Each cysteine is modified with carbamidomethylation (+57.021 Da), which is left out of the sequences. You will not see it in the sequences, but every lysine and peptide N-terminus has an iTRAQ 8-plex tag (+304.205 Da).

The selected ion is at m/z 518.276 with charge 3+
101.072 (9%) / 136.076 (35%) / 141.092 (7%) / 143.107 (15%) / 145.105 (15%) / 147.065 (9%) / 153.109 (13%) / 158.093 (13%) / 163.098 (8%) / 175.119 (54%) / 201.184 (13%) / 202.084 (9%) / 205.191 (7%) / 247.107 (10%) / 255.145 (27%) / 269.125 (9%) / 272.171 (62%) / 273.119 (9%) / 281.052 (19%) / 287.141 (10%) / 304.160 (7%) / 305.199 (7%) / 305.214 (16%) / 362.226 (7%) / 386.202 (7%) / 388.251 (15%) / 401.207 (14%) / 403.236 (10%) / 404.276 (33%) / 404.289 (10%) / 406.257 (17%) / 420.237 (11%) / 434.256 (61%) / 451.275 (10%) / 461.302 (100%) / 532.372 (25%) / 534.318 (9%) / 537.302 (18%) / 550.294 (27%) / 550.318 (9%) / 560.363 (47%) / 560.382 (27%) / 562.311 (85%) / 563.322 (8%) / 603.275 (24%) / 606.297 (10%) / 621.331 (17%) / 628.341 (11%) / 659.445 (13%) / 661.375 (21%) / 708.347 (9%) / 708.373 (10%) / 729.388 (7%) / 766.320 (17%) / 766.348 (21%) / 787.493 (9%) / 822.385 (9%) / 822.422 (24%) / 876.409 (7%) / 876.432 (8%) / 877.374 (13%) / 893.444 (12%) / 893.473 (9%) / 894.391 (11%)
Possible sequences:
1. VGVVQYSDEPR 0.99
Matched intensity: 44%; Source protein: Collagen type VI alpha 3 chain (COL6A3, A0ABI7X184); Location: 75-85; Taxon: Felis catus; Observed mass: 1551.806 Da
Interpreted peaks:
175.12	y1
272.17	y2
401.21	y3
603.28	y5
766.35	y6
894.39	y7
404.28	b1
461.30	b2
560.36	b3
659.45	b4
787.49	b5
158.09	y1-NH3
255.15	y2-NH3
877.37	y7-NH3
532.37	a3
101.07	imm. Q
136.08	imm. Y
305.21	intact tag

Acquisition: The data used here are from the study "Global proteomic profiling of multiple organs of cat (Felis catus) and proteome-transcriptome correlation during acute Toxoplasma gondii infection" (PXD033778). Taxonomy: Felis catus. The sample: time: 7 days post-infection. Digested with trypsin. The experiment used TripleTOF 5600 as its mass spectrometer.